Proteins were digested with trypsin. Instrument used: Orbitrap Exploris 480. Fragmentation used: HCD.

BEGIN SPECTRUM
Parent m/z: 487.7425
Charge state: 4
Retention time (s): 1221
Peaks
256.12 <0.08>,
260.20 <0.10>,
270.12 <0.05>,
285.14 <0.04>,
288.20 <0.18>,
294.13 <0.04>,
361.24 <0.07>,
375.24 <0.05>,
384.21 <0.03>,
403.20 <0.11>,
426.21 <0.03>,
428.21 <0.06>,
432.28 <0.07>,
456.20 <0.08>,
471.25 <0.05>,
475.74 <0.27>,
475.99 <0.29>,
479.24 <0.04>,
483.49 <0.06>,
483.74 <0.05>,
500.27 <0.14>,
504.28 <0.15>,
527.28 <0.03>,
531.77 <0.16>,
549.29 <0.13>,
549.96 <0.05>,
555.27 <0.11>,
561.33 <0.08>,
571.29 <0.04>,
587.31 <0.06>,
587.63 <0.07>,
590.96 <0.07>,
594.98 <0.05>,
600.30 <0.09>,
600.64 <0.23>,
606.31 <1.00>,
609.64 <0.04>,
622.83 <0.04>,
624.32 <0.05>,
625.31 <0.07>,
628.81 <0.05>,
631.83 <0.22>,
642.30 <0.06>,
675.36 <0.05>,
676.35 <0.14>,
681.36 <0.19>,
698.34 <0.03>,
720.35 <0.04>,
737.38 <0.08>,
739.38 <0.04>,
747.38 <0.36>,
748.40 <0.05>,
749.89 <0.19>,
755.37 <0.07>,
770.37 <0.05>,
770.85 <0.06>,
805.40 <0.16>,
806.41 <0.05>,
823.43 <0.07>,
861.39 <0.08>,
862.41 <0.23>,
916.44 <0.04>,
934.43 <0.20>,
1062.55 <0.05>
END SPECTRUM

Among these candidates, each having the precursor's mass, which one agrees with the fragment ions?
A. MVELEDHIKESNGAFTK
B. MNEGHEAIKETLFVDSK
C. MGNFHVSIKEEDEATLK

Selected: C, MGNFHVSIKEEDEATLK.

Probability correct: 0.99
Matched peaks:
y2: 260.20
internal-FH: 285.14
b5++: 294.13
y3: 361.24
internal-FHV: 384.21
y7++: 403.20
y4: 432.28
internal-GNFH: 456.20
prec-NH3++++: 483.49
prec-NH3++++ M+1: 483.74
y13+++: 500.27
y9++: 531.77
y14+++: 549.29
y5: 561.33
y15+++: 587.31
y16+++: 606.31
y11-H2O++: 622.83
y11++: 631.83
y6: 676.35
y12++: 681.36
y13++: 749.89
y7: 805.40
y14++: 823.43
y8-H2O: 916.44
y8: 934.43
y9: 1062.55